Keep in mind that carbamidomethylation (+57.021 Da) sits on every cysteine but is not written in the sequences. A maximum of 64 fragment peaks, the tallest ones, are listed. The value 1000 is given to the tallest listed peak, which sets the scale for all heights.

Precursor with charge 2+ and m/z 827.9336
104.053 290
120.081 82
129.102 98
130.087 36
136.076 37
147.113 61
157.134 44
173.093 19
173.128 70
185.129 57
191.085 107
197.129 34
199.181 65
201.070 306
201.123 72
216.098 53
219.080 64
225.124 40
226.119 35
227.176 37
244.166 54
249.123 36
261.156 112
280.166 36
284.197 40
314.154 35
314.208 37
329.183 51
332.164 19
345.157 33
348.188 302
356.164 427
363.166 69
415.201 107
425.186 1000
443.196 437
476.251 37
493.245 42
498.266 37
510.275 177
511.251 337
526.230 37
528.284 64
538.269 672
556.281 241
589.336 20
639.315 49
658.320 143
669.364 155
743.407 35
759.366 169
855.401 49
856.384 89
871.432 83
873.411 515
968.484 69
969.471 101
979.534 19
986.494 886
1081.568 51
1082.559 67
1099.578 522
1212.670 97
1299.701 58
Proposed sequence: (-17.03)-QLMSLIINTFYSNK
How sure: 99%
Explained intensity: 93%
Order taken from the database: Q1-L2
What each peak is:
104.053 290 "imm(M)"
120.081 82 "imm(F)"
129.102 98 "y1-H2O"
130.087 36 "y1-NH3"
136.076 37 "imm(Y)"
147.113 61 "y1"
157.134 44 "unassigned"
173.093 19 "unassigned"
173.128 70 "int(SL-CO)"
185.129 57 "unassigned"
191.085 107 "int(MS-CO)"
197.129 34 "a2"
199.181 65 "int(LI-CO)"
201.070 306 "int(MS-H2O)"
201.123 72 "int(SL)"
216.098 53 "int(NT)"
219.080 64 "int(MS)"
225.124 40 "b2"
226.119 35 "unassigned"
227.176 37 "int(LI)"
244.166 54 "unassigned"
249.123 36 "int(TF)"
261.156 112 "y2"
280.166 36 "unassigned"
284.197 40 "unassigned"
314.154 35 "int(LMS-H2O)"
314.208 37 "int(SLI)"
329.183 51 "int(INT)"
332.164 19 "int(LMS)"
345.157 33 "int(NTF-H2O)"
348.188 302 "y3"
356.164 427 "b3"
363.166 69 "int(NTF)"
415.201 107 "a4"
425.186 1000 "b4-H2O"
443.196 437 "b4"
476.251 37 "int(INTF)"
493.245 42 "y4-H2O"
498.266 37 "unassigned"
510.275 177 "unassigned"
511.251 337 "y4"
526.230 37 "int(NTFY)"
528.284 64 "a5"
538.269 672 "b5-H2O"
556.281 241 "b5"
589.336 20 "unassigned"
639.315 49 "unassigned"
658.320 143 "y5"
669.364 155 "b6"
743.407 35 "unassigned"
759.366 169 "y6"
855.401 49 "y7-H2O"
856.384 89 "y7-NH3"
871.432 83 "unassigned"
873.411 515 "y7"
968.484 69 "y8-H2O"
969.471 101 "y8-NH3"
979.534 19 "b9-H2O"
986.494 886 "y8"
1081.568 51 "y9-H2O"
1082.559 67 "y9-NH3"
1099.578 522 "y9"
1212.670 97 "y10"
1299.701 58 "y11"

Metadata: The specimen is from Homo sapiens. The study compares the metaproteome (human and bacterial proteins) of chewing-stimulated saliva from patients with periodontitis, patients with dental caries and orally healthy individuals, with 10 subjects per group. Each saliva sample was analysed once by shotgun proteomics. The sample: material: stimulated saliva; extract: LysC and trypsin digest; method: nano-LC C18 reversed phase, Q Exactive HF, top12 DDA HCD. The fragmentation method was HCD.